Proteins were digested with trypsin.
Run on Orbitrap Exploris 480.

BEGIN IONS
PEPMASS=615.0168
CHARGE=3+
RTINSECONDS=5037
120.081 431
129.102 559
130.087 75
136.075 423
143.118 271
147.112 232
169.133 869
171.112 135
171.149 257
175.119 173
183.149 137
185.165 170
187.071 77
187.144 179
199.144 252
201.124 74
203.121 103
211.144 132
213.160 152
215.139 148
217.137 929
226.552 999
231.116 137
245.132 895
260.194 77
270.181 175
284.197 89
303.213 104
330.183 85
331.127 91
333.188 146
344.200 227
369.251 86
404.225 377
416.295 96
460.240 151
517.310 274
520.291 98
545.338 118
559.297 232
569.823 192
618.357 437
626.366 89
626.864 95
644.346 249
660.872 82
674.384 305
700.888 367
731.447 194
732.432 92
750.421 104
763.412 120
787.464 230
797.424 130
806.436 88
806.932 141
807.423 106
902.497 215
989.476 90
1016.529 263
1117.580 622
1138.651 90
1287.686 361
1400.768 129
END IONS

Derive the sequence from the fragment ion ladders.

Neutral precursor mass: 1842.029 Da, from m/z 615.0168 at charge 3+.

y series, C-terminal residue first, counted from water plus a proton (19.018):
y1 147.112: +128.094 = K
y2 303.213: +156.101 = R
y3 416.295: +113.082 = L/I
y4 545.338: +129.043 = E
y5 674.384: +129.046 = E
y6 787.464: +113.080 = L/I
y7 902.497: +115.033 = D
y8 1016.529: +114.032 = N
y9 1117.580: +101.051 = T
y11 1287.686: +170.106 = a gap that could be A + V, or G + L/I
y12 1400.768: +113.082 = L/I
Remainder from the last y ion to MH+: 442.27 = a gap (residues unknown)

Series: b; read from: N-terminus; start: a proton (1.007):
b2 245.132: +244.125 = a gap that could be F + P, or L/I + M
b3 344.200: +99.068 = V

Joining the ladders at b 344.200 and y 1400.768: 99.08 = V

What the steps support is [244.125 Da]VVL[170.106 Da]TNDLEELRK; they leave the rest open. Any L could be I.

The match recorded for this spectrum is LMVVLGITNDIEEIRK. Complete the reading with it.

244.125: LM, 244.125 by calculation
170.106: GI, 170.106 by calculation
Its calculated mass is 1842.028 Da, and the precursor gives 1842.029.

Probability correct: 0.99
Matched peaks: 147.11 = y1 | 303.21 = y2 | 416.30 = y3 | 545.34 = y4 | 674.38 = y5 | 787.46 = y6 | 902.50 = y7 | 1016.53 = y8 | 1117.58 = y9 | 559.30 = y9^2 | 1287.69 = y11 | 644.35 = y11^2 | 1400.77 = y12 | 700.89 = y12^2 | 750.42 = y13^2 | 245.13 = b2 | 344.20 = b3 | 129.10 = y1-H2O | 130.09 = y1-NH3 | 217.14 = a2 | 270.18 = internal-VLG | 284.20 = internal-LGI | 330.18 = internal-MVV | 369.25 = internal-VVLG